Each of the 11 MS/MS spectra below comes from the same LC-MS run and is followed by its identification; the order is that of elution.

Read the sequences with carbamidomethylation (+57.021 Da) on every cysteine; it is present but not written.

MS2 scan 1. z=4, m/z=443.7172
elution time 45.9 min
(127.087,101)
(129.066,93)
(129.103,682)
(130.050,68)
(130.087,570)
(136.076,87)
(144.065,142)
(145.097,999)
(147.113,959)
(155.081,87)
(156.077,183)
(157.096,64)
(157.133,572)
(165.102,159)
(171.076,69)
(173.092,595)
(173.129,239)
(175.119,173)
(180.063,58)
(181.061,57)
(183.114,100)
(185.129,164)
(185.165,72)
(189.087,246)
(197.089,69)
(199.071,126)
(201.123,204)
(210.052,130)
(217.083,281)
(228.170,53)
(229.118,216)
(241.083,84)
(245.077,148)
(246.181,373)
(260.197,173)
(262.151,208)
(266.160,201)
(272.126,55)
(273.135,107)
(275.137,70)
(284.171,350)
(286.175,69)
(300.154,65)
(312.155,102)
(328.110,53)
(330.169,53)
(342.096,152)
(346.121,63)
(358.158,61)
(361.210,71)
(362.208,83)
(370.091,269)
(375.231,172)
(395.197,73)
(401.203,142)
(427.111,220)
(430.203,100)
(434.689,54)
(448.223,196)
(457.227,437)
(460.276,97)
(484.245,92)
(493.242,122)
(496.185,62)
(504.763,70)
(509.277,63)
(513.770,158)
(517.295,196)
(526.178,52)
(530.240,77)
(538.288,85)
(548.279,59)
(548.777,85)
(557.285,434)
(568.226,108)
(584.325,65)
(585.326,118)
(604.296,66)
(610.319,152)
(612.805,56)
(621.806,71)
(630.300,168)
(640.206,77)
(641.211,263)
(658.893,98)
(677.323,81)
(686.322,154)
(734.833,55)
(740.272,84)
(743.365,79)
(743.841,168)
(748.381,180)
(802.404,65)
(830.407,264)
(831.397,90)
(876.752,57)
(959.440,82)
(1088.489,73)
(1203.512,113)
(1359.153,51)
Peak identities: 129.103: y1-H2O, 130.087: y1-NH3, 145.097: a2, 147.113: y1, 155.081: b2-H2O, 173.092: b2, 266.160: y2-H2O, 284.171: y2, 286.175: b3, 300.154: int(ALD), 346.121: int(EES), 358.158: int(LDE), 395.197: y3-H2O, 401.203: b4, 430.203: int(ARSD), 448.223: y8-H2O 2+, 457.227: y8 2+, 484.245: y4, 504.763: y9-H2O 2+, 513.770: y9 2+, 530.240: b5, 548.279: y10-H2O 2+, 548.777: y10-NH3 2+, 557.285: y10 2+, 612.805: y11-H2O 2+, 621.806: y11 2+, 677.323: y12-H2O 2+, 734.833: y13-H2O 2+, 743.841: y13 2+
Match: TALDEESIARSDAEHK
Probability: 0.99
Error: +0.7 ppm

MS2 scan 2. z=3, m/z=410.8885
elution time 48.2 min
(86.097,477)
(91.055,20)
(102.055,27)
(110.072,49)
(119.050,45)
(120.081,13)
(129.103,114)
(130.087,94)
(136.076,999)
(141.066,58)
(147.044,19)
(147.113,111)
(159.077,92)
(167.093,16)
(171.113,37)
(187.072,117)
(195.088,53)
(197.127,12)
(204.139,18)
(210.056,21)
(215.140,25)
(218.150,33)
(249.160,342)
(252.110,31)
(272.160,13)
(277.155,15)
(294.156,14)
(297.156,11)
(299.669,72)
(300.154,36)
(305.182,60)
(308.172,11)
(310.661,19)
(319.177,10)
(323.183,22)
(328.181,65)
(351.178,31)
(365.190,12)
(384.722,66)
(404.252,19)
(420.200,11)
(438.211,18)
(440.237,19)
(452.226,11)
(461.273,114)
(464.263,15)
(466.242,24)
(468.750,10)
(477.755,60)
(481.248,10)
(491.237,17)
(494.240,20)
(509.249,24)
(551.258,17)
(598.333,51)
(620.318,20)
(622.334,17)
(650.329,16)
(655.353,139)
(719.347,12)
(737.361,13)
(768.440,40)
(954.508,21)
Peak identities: 86.097: immonium L/I, 102.055: immonium E, 110.072: immonium H, 129.103: y1-H2O, 130.087: y1-NH3, 136.076: immonium Y, 141.066: int(SA-H2O), 147.113: y1, 159.077: int(SA), 167.093: int(GH-CO), 171.113: int(IG), 187.072: int(GE), 195.088: int(GH), 218.150: y2, 249.160: a2, 252.110: int(GHG), 277.155: b2, 294.156: int(HGV), 299.669: y6 2+, 300.154: int(IGE), 305.182: y3, 308.172: int(IGH), 319.177: y7-H2O 2+, 328.181: y7 2+, 351.178: int(GHGV), 384.722: y8 2+, 404.252: y4, 440.237: y9-H2O 2+, 461.273: y5, 468.750: y10-H2O 2+, 477.755: y10 2+, 598.333: y6, 655.353: y7, 768.440: y8, 954.508: y10
Match: YIGEIGHGVSAK
Probability: 0.99
Error: +2.6 ppm

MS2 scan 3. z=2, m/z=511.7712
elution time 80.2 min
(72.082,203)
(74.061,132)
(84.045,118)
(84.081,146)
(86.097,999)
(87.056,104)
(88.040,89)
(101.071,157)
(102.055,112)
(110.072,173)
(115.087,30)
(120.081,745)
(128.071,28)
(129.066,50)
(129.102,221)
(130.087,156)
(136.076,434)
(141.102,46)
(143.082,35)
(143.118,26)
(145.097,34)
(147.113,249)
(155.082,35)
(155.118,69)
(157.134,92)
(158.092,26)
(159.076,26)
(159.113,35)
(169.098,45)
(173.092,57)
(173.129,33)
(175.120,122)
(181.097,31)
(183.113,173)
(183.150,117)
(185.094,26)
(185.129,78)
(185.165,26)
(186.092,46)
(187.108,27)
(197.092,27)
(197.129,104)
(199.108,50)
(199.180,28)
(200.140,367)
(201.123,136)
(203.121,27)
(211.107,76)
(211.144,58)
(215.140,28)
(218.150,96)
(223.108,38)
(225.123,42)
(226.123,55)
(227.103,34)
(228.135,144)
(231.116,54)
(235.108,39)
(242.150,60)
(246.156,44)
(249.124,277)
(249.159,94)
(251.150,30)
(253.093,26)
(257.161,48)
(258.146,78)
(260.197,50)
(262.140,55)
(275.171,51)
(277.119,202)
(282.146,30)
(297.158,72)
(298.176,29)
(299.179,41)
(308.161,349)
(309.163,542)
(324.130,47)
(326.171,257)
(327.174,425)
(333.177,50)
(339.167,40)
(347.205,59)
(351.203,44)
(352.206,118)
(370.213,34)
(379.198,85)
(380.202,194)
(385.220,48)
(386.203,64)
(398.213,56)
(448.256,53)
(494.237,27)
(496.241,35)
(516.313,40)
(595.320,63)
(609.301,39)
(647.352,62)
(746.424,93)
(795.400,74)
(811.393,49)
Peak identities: 72.082: immonium V, 84.045: immonium E-H2O, 84.081: immonium K-NH3, 86.097: immonium L/I, 101.071: immonium Q, 102.055: immonium E, 120.081: immonium F, 129.102: y1-H2O, 130.087: y1-NH3, 147.113: y1, 249.124: a2, 257.161: y2-H2O, 258.146: y2-NH3, 275.171: y2, 277.119: b2, 385.220: y3-H2O, 386.203: y3-NH3, 516.313: y4, 647.352: y5, 746.424: y6
Match: FEVMLQQK
Probability: 0.99
Error: +1.2 ppm

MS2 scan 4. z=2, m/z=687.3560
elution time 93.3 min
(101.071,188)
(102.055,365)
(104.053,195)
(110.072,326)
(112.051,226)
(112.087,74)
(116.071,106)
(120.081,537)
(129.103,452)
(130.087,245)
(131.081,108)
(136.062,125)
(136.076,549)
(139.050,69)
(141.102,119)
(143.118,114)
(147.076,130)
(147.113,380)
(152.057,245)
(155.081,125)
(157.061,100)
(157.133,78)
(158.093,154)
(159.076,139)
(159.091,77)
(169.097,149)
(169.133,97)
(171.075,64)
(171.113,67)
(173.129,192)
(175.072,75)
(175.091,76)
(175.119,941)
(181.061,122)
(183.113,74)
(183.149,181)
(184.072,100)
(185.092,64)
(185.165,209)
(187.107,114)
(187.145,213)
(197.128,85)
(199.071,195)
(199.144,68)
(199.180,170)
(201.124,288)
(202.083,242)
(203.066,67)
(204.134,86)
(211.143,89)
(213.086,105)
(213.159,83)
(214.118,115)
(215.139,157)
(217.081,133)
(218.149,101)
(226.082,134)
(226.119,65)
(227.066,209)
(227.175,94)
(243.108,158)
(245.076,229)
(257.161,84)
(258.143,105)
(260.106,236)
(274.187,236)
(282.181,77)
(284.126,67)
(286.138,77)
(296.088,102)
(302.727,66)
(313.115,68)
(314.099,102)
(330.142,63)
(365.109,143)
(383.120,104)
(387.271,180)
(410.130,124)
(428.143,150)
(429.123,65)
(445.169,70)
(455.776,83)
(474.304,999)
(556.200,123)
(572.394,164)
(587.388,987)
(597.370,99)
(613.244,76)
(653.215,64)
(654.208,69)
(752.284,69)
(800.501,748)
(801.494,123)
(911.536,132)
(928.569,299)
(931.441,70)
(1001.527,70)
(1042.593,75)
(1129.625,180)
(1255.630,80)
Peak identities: 101.071: immonium Q, 102.055: a1, 112.087: immonium R-NH3, 158.093: y1-NH3, 175.119: y1, 217.081: a2, 227.066: b2-H2O, 245.076: b2, 257.161: y2-NH3, 274.187: y2, 314.099: b3-H2O, 330.142: int(SNQ), 387.271: y3, 428.143: b4-H2O, 429.123: b4-NH3, 445.169: int(DSNQ), 455.776: y8-H2O 2+, 474.304: y4, 556.200: b5-H2O, 587.388: y5, 800.501: y7, 911.536: y8-NH3, 928.569: y8, 1042.593: y9, 1129.625: y10
Match: EDSNQNVISLVR
Probability: 0.99
Error: +2.0 ppm

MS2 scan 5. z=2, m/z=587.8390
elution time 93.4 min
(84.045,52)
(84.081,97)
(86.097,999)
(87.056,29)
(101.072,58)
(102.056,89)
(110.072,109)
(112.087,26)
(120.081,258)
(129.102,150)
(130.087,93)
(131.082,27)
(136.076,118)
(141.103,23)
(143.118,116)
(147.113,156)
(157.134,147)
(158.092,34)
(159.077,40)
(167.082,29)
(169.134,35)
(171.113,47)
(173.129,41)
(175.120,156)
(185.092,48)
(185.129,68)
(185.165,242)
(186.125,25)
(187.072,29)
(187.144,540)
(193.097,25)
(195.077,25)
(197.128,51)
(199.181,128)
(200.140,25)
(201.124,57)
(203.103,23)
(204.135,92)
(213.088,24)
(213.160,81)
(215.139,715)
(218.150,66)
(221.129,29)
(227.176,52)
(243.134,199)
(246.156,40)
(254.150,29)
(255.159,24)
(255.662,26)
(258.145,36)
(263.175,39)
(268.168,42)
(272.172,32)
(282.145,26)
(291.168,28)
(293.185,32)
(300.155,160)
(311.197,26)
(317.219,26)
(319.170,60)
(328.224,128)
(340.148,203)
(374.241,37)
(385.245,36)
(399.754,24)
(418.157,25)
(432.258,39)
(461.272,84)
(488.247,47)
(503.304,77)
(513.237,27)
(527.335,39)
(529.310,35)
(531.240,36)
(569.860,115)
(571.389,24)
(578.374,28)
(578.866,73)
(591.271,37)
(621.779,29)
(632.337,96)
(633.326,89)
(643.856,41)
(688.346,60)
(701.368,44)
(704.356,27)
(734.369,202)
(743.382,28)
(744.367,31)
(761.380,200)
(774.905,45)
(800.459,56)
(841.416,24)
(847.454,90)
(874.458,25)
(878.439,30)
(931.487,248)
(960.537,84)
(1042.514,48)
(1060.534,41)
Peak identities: 84.081: immonium K-NH3, 86.097: immonium L/I, 129.102: y1-H2O, 130.087: y1-NH3, 147.113: y1, 186.125: y2-H2O, 187.144: a2, 197.128: b2-H2O, 204.135: y2, 215.139: b2, 258.145: int(SGI), 317.219: y3, 328.224: b3, 374.241: y4, 385.245: int(LITG), 461.272: y5, 633.326: y7, 734.369: y8, 847.454: y9, 960.537: y10
Match: TLLITGDSGIGK
Probability: 0.99
Error: +2.5 ppm
Probable co-eluting peptide: LEGIEEALGSR, 2+, precursor 587.31. Ions: 175.120: y1, 243.134: b2, 300.155: b3, 319.170: y3, 432.258: y4, 632.337: y6, 761.380: y7, 931.487: y9, 1060.534: y10

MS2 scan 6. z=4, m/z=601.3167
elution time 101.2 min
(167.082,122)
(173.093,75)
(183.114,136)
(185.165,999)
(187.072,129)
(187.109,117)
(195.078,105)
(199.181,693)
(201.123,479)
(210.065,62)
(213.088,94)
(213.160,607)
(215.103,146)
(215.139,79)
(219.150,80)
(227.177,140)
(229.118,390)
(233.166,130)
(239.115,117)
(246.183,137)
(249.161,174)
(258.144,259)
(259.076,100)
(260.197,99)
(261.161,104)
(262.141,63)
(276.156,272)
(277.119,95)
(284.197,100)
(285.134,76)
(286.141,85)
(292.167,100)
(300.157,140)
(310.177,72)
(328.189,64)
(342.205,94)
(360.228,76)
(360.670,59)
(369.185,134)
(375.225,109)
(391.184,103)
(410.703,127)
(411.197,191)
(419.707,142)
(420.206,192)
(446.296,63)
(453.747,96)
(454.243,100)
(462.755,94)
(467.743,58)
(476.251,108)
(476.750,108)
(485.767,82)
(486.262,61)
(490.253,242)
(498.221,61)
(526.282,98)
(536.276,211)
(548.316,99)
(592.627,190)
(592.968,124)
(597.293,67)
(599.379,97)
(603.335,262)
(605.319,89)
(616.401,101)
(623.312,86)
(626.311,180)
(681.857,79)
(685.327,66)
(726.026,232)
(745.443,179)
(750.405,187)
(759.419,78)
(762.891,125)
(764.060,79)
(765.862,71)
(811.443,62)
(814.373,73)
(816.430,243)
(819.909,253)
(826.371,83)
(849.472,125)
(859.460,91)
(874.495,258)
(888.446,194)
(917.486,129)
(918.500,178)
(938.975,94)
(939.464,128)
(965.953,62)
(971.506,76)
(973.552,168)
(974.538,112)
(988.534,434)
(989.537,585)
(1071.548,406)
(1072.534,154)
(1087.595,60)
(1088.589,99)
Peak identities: 199.181: a2, 227.177: b2, 246.183: y2, 300.157: int(IDA), 342.205: b3, 375.225: y3, 486.262: y4-H2O, 536.276: y9 2+, 592.627: y14 3+, 626.311: y15 3+, 681.857: y11 2+, 726.026: y18 3+, 819.909: y13 2+, 859.460: y7, 888.446: y14 2+, 938.975: y15 2+, 1071.548: y9
Match: LIDALTHFEYKPDQAREEVK
Probability: 0.99
Error: +4.1 ppm

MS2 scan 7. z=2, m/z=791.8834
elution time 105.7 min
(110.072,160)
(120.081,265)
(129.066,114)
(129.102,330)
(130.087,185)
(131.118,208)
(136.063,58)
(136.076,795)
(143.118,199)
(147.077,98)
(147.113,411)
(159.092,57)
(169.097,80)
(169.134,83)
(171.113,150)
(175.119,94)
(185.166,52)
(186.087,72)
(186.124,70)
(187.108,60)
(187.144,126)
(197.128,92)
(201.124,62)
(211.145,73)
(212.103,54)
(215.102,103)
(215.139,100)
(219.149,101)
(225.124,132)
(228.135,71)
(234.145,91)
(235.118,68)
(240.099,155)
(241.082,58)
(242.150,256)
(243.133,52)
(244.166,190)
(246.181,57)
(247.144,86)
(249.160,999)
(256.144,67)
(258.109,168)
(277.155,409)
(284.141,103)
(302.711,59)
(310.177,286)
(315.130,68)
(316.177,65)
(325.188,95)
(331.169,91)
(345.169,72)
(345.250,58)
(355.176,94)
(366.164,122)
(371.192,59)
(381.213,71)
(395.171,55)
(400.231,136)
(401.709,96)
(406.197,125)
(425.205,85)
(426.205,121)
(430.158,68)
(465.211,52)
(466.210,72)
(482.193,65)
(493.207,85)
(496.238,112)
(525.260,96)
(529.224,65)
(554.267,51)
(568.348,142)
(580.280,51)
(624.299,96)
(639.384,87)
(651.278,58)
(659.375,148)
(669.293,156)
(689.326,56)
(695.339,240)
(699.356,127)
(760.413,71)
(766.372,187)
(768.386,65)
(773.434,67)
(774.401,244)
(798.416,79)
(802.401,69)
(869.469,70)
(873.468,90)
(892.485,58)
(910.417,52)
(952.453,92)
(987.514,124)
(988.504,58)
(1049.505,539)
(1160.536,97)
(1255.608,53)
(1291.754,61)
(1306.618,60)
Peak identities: 120.081: immonium F, 129.102: y1-H2O, 130.087: y1-NH3, 136.076: immonium Y, 147.113: y1, 159.092: immonium W, 234.145: y2, 249.160: a2, 277.155: b2, 315.130: int(AQD), 355.176: int(PWA), 371.192: int(IEQ), 381.213: y3, 406.197: b3, 496.238: y4, 525.260: y9 2+, 580.280: y10-H2O 2+, 624.299: y5, 695.339: y6, 766.372: y7, 952.453: y8, 1049.505: y9, 1160.536: y10-NH3, 1306.618: y11
Match: YIEQPWAAQDFSK
Probability: 0.99
Error: +3.7 ppm

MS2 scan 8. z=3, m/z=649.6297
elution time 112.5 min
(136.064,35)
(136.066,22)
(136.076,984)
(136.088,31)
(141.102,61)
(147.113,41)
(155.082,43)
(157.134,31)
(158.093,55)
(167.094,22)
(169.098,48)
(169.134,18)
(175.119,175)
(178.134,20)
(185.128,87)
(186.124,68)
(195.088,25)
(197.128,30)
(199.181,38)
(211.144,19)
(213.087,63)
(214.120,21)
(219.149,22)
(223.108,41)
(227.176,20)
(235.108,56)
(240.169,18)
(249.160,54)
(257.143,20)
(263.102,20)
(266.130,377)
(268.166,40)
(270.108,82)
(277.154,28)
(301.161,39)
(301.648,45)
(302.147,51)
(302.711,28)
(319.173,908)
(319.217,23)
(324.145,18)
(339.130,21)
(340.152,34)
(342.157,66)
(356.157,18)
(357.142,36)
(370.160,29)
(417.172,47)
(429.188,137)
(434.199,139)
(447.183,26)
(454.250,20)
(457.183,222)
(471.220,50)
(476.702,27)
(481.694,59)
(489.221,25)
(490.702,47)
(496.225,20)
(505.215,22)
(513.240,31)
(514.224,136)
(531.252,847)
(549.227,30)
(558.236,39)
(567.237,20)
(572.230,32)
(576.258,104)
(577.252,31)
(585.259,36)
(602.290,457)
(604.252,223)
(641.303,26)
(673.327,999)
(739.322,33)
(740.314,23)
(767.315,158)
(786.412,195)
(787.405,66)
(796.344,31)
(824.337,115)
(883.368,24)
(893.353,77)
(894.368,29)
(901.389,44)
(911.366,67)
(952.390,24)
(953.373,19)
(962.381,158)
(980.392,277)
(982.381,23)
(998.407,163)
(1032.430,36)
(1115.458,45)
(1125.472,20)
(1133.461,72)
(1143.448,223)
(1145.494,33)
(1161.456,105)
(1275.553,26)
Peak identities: 136.076: immonium Y, 141.102: int(AP-CO), 157.134: int(IA-CO), 158.093: y1-NH3, 167.094: int(GH-CO), 169.098: int(AP), 175.119: y1, 185.128: int(IA), 195.088: int(GH), 213.087: int(PD), 235.108: a2, 249.160: int(YI-CO), 263.102: b2, 266.130: y5 2+, 270.108: int(PDG), 277.154: int(YI), 301.161: y3-H2O, 301.648: y6 2+, 302.147: y3-NH3, 319.173: y3, 342.157: int(FGH), 357.142: int(PDGS), 417.172: y4-NH3, 429.188: a4, 434.199: y4, 447.183: b8-H2O 2+, 457.183: b4, 489.221: int(FGHF), 490.702: b9-H2O 2+, 513.240: y5-H2O, 514.224: y5-NH3, 531.252: y5, 572.230: b10-H2O 2+, 576.258: a5, 585.259: y6-NH3, 602.290: y6, 604.252: b5, 673.327: y7, 739.322: a6, 767.315: b6, 786.412: y8, 796.344: a7, 824.337: b7, 883.368: a8, 893.353: b8-H2O, 911.366: b8, 980.392: b9-H2O, 998.407: b9, 1143.448: b10-H2O, 1161.456: b10
Match: DFGHFYGSSYIAAPDGSR
Probability: 0.99
Error: +4.0 ppm

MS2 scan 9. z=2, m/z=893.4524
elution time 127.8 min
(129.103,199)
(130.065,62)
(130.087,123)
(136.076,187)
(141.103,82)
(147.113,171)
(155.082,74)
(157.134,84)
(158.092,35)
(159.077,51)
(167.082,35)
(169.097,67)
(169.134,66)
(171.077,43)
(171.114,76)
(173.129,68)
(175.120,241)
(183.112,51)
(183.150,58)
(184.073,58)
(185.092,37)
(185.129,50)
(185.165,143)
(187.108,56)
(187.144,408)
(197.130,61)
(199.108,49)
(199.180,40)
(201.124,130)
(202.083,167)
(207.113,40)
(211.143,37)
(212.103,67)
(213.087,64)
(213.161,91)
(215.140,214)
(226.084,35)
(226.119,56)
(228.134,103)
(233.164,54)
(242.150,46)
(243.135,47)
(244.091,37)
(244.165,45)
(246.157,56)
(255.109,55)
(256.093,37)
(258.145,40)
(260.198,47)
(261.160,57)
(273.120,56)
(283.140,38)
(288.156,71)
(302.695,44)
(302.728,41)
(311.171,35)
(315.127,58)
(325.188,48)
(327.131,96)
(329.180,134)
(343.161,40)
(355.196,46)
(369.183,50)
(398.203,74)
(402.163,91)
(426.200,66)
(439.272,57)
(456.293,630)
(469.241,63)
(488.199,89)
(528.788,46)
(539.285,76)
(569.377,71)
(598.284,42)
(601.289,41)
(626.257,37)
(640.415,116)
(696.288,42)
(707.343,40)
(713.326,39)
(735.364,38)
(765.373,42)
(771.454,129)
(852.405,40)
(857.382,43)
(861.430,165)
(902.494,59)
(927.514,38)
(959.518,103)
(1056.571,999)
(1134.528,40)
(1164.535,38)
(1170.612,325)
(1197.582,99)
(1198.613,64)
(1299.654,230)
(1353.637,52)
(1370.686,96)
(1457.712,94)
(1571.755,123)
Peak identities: 155.082: int(PG), 157.134: int(AI-CO), 158.092: y1-NH3, 159.077: int(SA), 175.120: y1, 183.150: int(IP-CO), 184.073: int(NS-H2O), 185.129: int(AI), 187.144: a2, 197.130: b2-H2O, 202.083: int(NS), 211.143: int(IP), 212.103: int(NP), 215.140: b2, 226.084: int(EN-H2O), 228.134: int(IN), 244.091: int(EN), 246.157: y2, 255.109: int(NSA-H2O), 273.120: int(NSA), 311.171: b3-H2O, 315.127: int(AEN), 329.180: b3, 398.203: b4-H2O, 402.163: int(NSAE), 456.293: y4, 469.241: b5-H2O, 488.199: int(PGMMA), 528.788: y10 2+, 569.377: y5, 598.284: b6-H2O, 640.415: y6, 771.454: y7, 902.494: y8, 959.518: y9, 1056.571: y10, 1170.612: y11, 1299.654: y12, 1370.686: y13, 1457.712: y14, 1571.755: y15
Match: TINSAENPGMMAIPLAR
Probability: 0.99
Error: -0.6 ppm

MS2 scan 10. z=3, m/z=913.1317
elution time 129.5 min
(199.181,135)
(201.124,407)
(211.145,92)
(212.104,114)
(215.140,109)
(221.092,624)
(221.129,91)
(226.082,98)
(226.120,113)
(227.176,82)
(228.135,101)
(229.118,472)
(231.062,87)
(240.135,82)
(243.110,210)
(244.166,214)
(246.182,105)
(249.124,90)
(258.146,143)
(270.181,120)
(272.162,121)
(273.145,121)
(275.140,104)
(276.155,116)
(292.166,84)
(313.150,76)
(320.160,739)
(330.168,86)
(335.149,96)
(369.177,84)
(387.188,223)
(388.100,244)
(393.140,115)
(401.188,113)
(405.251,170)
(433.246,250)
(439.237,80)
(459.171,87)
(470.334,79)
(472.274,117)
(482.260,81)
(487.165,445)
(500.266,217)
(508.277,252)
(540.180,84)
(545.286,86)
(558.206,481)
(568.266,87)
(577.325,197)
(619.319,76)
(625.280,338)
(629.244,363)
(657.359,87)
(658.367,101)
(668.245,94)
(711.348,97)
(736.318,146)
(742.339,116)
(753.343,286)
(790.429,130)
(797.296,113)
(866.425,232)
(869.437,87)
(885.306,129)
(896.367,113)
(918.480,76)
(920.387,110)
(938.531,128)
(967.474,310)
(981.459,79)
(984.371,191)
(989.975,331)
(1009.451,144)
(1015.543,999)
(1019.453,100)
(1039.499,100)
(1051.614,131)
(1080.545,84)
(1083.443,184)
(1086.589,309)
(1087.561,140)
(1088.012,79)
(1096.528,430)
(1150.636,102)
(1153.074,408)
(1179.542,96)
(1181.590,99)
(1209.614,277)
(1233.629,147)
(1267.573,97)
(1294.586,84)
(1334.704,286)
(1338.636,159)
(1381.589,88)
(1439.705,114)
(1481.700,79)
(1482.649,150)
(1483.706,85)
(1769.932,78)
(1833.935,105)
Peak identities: 221.092: b2, 258.146: y2-H2O, 270.181: int(GVI), 276.155: y2, 292.166: a3, 313.150: y5 2+, 320.160: b3, 387.188: y3-H2O, 405.251: a4, 433.246: b4, 568.266: y4, 625.280: y5, 736.318: y6-NH3, 753.343: y6, 866.425: y7, 967.474: y8, 981.459: y17-NH3 2+, 989.975: y17 2+, 1039.499: y18 2+, 1080.545: y9, 1088.012: y19-NH3 2+, 1096.528: y19 2+, 1153.074: y20 2+, 1181.590: y10, 1209.614: y21 2+, 1481.700: y13
Match: YGVIINVPREDGNETITIQGYEEK
Probability: 0.99
Error: +4.6 ppm

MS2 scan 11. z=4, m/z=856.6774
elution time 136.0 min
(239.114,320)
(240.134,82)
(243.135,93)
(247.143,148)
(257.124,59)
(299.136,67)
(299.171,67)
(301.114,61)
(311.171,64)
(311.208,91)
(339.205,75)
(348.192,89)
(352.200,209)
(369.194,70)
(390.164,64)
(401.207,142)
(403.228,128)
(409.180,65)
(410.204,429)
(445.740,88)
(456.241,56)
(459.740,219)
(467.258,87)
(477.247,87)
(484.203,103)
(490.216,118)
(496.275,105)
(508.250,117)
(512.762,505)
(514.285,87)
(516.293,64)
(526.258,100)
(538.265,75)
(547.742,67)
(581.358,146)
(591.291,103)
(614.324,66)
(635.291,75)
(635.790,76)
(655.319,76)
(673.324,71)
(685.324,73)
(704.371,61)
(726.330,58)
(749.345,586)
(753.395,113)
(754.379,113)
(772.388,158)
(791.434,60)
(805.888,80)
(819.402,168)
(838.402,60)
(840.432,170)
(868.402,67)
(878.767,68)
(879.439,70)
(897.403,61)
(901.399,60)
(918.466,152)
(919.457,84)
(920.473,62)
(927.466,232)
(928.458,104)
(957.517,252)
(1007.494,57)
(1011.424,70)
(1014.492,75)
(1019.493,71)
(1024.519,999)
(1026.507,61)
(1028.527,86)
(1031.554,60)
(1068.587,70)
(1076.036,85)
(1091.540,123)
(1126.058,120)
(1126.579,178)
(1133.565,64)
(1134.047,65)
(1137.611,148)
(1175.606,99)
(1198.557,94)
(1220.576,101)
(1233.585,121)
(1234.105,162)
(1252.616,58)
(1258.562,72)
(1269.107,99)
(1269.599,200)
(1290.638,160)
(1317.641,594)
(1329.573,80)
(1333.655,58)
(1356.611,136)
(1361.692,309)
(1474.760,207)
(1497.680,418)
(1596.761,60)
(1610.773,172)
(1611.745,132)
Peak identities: 239.114: b4-H2O, 240.134: int(PAA), 257.124: b4, 301.114: int(GGGE), 348.192: int(TVF), 369.194: y3, 484.203: int(PAAED), 512.762: y10 2+, 526.258: b7-H2O, 581.358: y5, 673.324: b8-H2O, 753.395: y7, 772.388: b9-H2O, 840.432: y8, 878.767: y26 3+, 927.466: y9, 928.458: b20-NH3 2+, 1007.494: y10-NH3, 1019.493: y20 2+, 1024.519: y10, 1076.036: y21 2+, 1133.565: y22 2+, 1137.611: y11, 1233.585: y24 2+, 1252.616: y12, 1269.107: y25 2+, 1269.599: y25 2+ 13C, 1317.641: y26 2+, 1596.761: b33 2+
Match: GAAGSTVFVPAAEDIESRGGGEIDIPSSGDVIHGR
Probability: 0.90
Error: +3.0 ppm

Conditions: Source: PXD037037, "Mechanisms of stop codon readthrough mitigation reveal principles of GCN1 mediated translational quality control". Species in the dataset: Caenorhabditis elegans and Homo sapiens. Digest: trypsin. Run on Q Exactive HF, fragmented with HCD.